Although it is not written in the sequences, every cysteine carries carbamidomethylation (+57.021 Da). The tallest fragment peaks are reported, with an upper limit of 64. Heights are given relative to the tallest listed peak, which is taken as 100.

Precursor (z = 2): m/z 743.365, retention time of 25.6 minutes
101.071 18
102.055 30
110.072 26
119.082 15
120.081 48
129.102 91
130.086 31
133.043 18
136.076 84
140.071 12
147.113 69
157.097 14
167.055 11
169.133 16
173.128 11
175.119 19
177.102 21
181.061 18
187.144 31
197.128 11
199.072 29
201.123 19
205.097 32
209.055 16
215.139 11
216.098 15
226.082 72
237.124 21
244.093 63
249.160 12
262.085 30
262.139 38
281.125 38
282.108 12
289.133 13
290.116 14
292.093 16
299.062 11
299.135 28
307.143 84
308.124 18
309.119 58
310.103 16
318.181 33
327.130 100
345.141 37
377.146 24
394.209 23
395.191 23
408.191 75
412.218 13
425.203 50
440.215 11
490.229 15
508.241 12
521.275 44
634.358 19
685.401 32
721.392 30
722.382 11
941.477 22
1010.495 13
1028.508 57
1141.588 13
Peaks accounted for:
- 102.055: a1
- 129.102: y1-H2O
- 130.086: y1-NH3
- 133.043: imm. C(cam)
- 136.076: imm. Y
- 147.113: y1
- 173.128: int IS-CO
- 187.144: int TI-CO
- 197.128: int TI-H2O
- 201.123: int IS
- 215.139: int TI
- 216.098: a2
- 226.082: b2-H2O
- 244.093: b2
- 262.085: int TC
- 289.133: y2-H2O
- 290.116: y2-NH3
- 307.143: y2
- 308.124: int SGY
- 327.130: b3-H2O
- 345.141: b3
- 408.191: y3
- 440.215: b4-H2O
- 521.275: y4
- 634.358: y5
- 721.392: y6
- 941.477: y8
- 1010.495: y9-H2O
- 1028.508: y9
- 1141.588: y10
Best match: ENTISGYSLLTCK 99%
Formula: C63H104N16O23S
Intensity explained: 59%
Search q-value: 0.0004
From protein: Kallikrein B1 (KLKB1, A0A5F5PM23)
Protein positions: 633-645
Taxon: Equus caballus
Neutral mass: 1484.715 Da
Order not shown by the fragments: E1-N2, G6-Y7

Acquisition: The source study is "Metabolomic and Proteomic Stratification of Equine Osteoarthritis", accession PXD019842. Sample: Equus caballus. Digestion of the proteins employed trypsin. Instrument used: Q Exactive.